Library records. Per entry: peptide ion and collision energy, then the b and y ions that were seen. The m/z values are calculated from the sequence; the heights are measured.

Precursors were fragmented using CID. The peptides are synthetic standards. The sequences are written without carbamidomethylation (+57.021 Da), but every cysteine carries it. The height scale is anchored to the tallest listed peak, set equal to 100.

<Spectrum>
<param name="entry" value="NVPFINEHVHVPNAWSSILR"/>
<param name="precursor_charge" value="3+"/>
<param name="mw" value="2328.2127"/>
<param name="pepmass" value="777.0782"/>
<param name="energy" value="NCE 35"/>
<Mz>522.285 643.836 879.955 936.497 1010.032 1043.563 1058.558</Mz>
<RelativeIntensity>5.7 5.7 3.8 1.9 1.9 7.6 100.0</RelativeIntensity>
<label>"y9++" "b11++" "y15++" "y16++" "y17++" "y9+" "y18++"</label>
</Spectrum>

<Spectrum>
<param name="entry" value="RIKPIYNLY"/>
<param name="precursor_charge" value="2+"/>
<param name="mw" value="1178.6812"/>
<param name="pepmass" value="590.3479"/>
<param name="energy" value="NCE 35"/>
<Mz>182.081 270.192 295.165 386.247 398.287 409.208 443.269 499.811 572.271 608.424 771.488 782.408 885.531 998.615</Mz>
<RelativeIntensity>2.0 4.0 4.0 7.0 16.0 12.0 9.0 100.0 17.0 10.0 18.0 8.0 7.0 4.0</RelativeIntensity>
<label>"y1+" "b2+" "y2+" "b6++" "b3+" "y3+" "b7++" "b8++" "y4+" "b5+" "b6+" "y6+" "b7+" "b8+"</label>
</Spectrum>

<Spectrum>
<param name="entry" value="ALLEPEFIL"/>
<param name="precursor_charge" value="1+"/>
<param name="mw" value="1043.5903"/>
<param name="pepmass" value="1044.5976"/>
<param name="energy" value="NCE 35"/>
<Mz>427.255 618.350 653.350 747.392 800.419 860.476 913.503</Mz>
<RelativeIntensity>2.0 55.0 4.0 6.0 45.0 4.0 100.0</RelativeIntensity>
<label>"b4+" "y5+" "b6+" "y6+" "b7+" "y7+" "b8+"</label>
</Spectrum>